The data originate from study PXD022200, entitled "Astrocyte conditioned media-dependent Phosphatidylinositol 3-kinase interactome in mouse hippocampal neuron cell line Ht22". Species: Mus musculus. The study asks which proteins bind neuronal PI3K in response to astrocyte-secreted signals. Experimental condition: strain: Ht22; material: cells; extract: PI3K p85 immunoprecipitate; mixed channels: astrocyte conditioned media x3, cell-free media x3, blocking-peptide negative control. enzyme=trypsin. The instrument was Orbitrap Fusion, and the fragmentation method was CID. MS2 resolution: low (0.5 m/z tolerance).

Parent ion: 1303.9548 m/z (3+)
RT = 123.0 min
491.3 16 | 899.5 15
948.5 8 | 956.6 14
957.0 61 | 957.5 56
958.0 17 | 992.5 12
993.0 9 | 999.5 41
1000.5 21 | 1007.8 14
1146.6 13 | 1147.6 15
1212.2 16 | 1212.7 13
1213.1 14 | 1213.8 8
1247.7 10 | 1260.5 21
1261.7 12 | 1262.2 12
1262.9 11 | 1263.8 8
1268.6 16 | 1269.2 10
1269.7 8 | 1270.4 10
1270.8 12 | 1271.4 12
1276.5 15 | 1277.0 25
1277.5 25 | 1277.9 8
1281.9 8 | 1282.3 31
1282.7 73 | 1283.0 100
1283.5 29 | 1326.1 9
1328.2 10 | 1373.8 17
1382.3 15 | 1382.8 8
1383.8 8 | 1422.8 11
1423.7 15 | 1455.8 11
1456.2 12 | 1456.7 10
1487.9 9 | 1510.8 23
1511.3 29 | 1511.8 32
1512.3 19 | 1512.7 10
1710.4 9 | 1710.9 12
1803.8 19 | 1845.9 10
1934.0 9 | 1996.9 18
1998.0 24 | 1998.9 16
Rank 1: [+304.2054]-ADNNFNK[+304.2054]EQQN[+0.9840]AFYEILN[+0.9840]M[+15.9949]PNLNEEQR
Est. probability: 30%
Not ruled out: [+304.2054]-ADNNFN[+0.9840]K[+304.2054]EQQNAFYEILNM[+15.9949]PNLNEEQR selected as M+1 (5%); [+304.2054]-ADNNFNK[+304.2054]EQ[+0.9840]QN[+0.9840]AFYEILNM[+15.9949]PNLNEEQR (5%); [+304.2054]-ADN[+0.9840]NFNK[+304.2054]EQQN[+0.9840]AFYEILNM[+15.9949]PNLNEEQR (5%)
Fragment matches for the first candidate:
mz,ion
491.3,b2
899.5,b10++
957.0,b11++
992.5,b12++
999.5,y8
1000.5,y8 isotope
1146.6,y9
1147.6,b14++
1212.2,b15++
1268.6,b16++
1373.8,b18-H2O++
1382.8,b18++
1456.2,b19++
1487.9,y12
1710.4,y25++
1998.0,y16
1998.9,y16 isotope